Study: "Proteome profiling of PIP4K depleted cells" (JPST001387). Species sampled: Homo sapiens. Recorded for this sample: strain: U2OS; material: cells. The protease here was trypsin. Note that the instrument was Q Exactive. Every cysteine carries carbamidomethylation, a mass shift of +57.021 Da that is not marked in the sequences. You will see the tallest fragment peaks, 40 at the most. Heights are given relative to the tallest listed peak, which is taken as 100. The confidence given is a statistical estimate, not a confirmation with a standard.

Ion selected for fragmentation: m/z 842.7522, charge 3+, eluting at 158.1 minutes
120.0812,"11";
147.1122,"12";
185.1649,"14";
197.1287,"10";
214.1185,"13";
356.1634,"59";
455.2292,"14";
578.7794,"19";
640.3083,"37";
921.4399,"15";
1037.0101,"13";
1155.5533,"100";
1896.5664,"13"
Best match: (pyro)-QMLVNAFTEQILPHFSTEGPQR 60%; alternatively other 40%
Annotated peaks: y(8) = 921.4399, y(10) = 1155.5533, b(3) = 356.1634, b(4) = 455.2292, b(6) = 640.3083, internal-VN = 214.1185, immonium F = 120.0812